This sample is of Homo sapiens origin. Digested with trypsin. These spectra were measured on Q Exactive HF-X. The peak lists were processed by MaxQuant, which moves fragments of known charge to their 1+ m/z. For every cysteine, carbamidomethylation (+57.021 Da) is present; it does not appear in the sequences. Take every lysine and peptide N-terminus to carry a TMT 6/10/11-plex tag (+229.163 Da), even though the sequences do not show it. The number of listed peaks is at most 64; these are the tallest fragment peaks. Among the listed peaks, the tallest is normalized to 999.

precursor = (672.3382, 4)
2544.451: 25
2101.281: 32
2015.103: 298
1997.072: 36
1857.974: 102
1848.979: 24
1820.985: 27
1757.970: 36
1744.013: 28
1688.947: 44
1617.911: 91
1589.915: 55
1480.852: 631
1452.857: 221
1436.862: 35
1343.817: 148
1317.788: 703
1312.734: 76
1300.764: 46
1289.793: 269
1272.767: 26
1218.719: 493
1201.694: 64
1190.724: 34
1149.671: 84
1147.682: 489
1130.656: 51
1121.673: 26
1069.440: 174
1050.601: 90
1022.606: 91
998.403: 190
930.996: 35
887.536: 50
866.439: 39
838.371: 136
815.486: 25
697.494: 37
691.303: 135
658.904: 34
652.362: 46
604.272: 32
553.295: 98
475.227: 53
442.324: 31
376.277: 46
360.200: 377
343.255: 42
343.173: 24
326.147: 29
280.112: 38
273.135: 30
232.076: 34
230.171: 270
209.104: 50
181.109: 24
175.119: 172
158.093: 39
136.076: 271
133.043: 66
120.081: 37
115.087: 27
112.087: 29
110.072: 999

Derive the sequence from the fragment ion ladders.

The precursor sits at m/z 672.3382 with charge 4+, so the neutral mass is 2685.324 Da.

The y series is read from the C-terminus and starts from water plus a proton (19.018):
y1 175.119: +156.101 = R
y3 360.200: +185.081 = a gap that fits A + N, or G + Q (order open)
y4 475.227: +115.027 = D
y5 604.272: +129.045 = E
y6 691.303: +87.031 = S
y7 838.371: +147.068 = F
y8 998.403: +160.032 = C(+57.02)
y9 1069.440: +71.037 = A
Step from the final y ion to the whole peptide (MH+): 1616.89 = unidentified residues

b series from the N-terminal end, starting value H+ (1.007):
b1 343.255: +342.248 = L/I with the terminal +229.16
b2 442.324: +99.069 = V
b4 697.494: +255.170 = a gap that fits R + V (order open)
b? 1147.682: +450.188 = unidentified residues
b? 1218.719: +71.037 = A
b? 1317.788: +99.069 = V
b? 1480.852: +163.064 = Y
b? 1617.911: +137.059 = H
b? 1688.947: +71.036 = A
b? 1848.979: +160.032 = C(+57.02)

Result: LV<255.170><450.188>AVYHACFSED<185.081>R, incomplete where a mass is shown. Read L as L or I.

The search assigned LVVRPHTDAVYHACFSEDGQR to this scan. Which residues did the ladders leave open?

VR accounts for the 255.170 gap (calc. 255.170).
PHTD accounts for the 450.188 gap (calc. 450.186).
GQ accounts for the 185.081 gap (calc. 185.080).
Its calculated mass is 2685.328 Da, and the precursor gives 2685.324.

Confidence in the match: almost certain
Ions assigned: Imm-H (110.072); b_10+ (1317.788); b_11+ (1480.852); b_9+ (1218.719); b_8+ (1147.682); y_3+ (360.200); Imm-Y (136.076); cleaved tag (230.171); a_10+ (1289.793); a_11+ (1452.857); y_8+ (998.403); y_9+ (1069.440); y_1+ (175.119); y_7+ (838.371); y_6+ (691.303); b_12+ (1617.911); Imm-C(cam) (133.043); b_9-NH3+ (1201.694); a_12+ (1589.915); y_4+ (475.227); b_8-NH3+ (1130.656); internal HA (209.104); b_10-NH3+ (1300.764); b_13+ (1688.947); b_1+ (343.255); y_1-NH3+ (158.093); Imm-F (120.081); b_4+ (697.494); internal AC (232.076); a_9+ (1190.724); y_5+ (604.272); b_2+ (442.324); Imm-R-NH3 (112.087); a_14+ (1820.985); internal HA-CO (181.109); y_3-NH3+ (343.173); b_14+ (1848.979)